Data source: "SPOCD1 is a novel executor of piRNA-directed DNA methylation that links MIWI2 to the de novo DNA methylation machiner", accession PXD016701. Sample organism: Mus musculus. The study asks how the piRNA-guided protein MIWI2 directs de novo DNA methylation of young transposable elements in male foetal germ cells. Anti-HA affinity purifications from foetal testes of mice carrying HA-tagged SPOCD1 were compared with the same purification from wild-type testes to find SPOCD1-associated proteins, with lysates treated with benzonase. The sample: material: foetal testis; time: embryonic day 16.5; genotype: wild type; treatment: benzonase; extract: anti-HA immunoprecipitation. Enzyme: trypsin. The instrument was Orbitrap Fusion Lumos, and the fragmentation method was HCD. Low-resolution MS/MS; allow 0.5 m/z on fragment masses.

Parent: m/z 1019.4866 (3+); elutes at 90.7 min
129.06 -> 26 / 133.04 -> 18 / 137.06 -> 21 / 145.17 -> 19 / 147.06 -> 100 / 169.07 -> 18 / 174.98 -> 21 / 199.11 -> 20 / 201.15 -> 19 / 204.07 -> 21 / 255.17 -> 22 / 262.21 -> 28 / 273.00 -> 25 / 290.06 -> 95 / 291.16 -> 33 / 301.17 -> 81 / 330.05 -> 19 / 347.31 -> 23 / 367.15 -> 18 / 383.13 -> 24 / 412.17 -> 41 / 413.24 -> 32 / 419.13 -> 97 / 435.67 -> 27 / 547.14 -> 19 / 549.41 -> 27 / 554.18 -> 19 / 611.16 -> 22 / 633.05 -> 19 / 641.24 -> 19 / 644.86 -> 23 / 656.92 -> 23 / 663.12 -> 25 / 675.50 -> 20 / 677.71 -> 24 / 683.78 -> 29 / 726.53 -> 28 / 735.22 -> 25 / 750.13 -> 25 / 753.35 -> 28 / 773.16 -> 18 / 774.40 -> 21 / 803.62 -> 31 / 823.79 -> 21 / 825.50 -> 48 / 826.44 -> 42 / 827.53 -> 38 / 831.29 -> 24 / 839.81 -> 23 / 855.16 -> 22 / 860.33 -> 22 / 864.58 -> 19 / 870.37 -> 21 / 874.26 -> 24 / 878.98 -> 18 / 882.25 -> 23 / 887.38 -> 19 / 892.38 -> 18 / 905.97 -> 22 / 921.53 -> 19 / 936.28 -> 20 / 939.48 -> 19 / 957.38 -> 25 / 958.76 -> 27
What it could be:
#1 C(+57.02)EEQPTEDIAM(+15.99)IEQPSKDIPVTVQ(+0.98)PGK - likely, 65%
#2 C(+57.02)EEQPTEDIAM(+15.99)IEQ(+0.98)PSKDIPVTVQPGK - long shot, 10%
The fragments leave the site open.
Interpreted peaks (best match): 129.06 is y1-H2O, 133.04 is a1, 147.06 is y1, 204.07 is y2, 290.06 is b2, 301.17 is y3, 412.17 is y4-H2O, 419.13 is b3, 547.14 is b4, 683.78 is y13^2, 826.44 is y8, 874.26 is b7, 921.53 is y9-H2O, 939.48 is y9